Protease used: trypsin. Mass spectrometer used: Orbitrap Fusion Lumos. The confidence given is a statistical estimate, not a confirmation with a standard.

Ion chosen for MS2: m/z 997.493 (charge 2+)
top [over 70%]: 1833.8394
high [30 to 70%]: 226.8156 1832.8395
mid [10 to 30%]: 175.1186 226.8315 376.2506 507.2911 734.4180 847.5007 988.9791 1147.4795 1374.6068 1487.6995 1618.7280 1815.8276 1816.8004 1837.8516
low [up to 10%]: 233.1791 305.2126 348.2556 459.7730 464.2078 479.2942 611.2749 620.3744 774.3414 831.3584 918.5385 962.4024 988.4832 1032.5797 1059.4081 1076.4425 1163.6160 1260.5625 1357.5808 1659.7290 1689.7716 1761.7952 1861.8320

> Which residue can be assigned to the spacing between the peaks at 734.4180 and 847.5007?
The gap equals 113.0827 and corresponds to leucine or isoleucine (L/I), which has a residue mass of 113.0841.

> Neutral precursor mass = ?
Take the m/z, subtract 1.00728, multiply what remains by 2, and you get 1992.971 Da.

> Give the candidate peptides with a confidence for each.
#1 (+304.21)-AMLNIANMGYFSSDR - confident, 99%

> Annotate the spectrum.
376.2506 -> b1, 734.4180 -> b4, 1147.4795 -> y10, 507.2911 -> b2, 1374.6068 -> y12, 1618.7280 -> y14, 175.1186 -> y1, 847.5007 -> b5, 988.9791 -> parent-NH3^2, 1487.6995 -> y13, 918.5385 -> b6, 620.3744 -> b3, 348.2556 -> a1, 831.3584 -> y7, 1260.5625 -> y11, 1076.4425 -> y9, 962.4024 -> y8, 1032.5797 -> b7, 479.2942 -> a2, 988.4832 -> parent-H2O^2, 464.2078 -> y4, 1059.4081 -> y9-NH3, 774.3414 -> y6, 1163.6160 -> b8, 1357.5808 -> y12-NH3, 611.2749 -> y5, 305.2126 -> tag ion

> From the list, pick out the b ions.
b1, b2, b3, b4, b5, b6, b7 and b8.

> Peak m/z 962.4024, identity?
m/z 962.4024 represents y8, namely the last 8 residues (MGYFSSDR), charge 1+.